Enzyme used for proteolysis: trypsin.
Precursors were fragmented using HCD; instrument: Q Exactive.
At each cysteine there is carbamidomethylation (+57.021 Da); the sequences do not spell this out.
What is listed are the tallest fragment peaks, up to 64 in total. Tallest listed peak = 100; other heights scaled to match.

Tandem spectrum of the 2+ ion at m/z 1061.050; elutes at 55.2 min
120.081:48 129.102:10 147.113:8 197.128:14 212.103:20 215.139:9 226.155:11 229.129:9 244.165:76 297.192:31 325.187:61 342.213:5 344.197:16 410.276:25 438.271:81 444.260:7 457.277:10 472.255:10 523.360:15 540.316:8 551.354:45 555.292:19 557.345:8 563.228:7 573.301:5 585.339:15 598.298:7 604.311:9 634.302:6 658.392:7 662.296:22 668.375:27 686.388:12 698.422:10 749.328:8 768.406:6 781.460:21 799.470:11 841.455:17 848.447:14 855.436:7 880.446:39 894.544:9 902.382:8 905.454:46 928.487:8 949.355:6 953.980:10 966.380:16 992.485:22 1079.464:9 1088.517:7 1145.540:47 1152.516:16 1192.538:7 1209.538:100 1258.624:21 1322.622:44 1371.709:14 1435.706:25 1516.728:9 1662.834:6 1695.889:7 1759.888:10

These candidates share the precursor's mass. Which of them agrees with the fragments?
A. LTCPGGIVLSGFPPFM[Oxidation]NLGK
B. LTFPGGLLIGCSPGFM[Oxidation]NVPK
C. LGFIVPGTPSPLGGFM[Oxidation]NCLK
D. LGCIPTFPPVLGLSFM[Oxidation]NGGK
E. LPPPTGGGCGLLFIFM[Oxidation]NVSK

Option B.

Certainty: 0.99
Explained peaks:
147.11	y1 +K
244.17	y2 +P
457.28	y4 +NV
604.31	y5 +M[Oxidation]
905.45	y8 +PGF
992.49	y9 +S
1152.52	y10 +C
1209.54	y11 +G
1322.62	y12 +I
1435.71	y13 +L
1662.83	y16 +GGL
1759.89	y17 +P
880.45	y17(2+)
953.98	y18(2+) +F
215.14	b2 +LT
573.30	b6
686.39	b7 +L
799.47	b8 +L
129.10	y1-18
226.16	y2-18
540.32	y5-64
841.46	y8-64
928.49	y9-64
1088.52	y10-64
1145.54	y11-64
1258.62	y12-64
1371.71	y13-64
1695.89	y17-64
848.45	y17-64(2+)
197.13	b2-18
344.20	b3-18
555.29	b6-18
668.38	b7-18
781.46	b8-18
894.54	b9-18
658.39	a7
212.10	internal PGG
325.19	internal PGGL
438.27	internal PGGLL
551.35	internal PGGLLI
563.23	internal PGFM[Oxidation]N
662.30	internal PGFM[Oxidation]NV
120.08	F immonium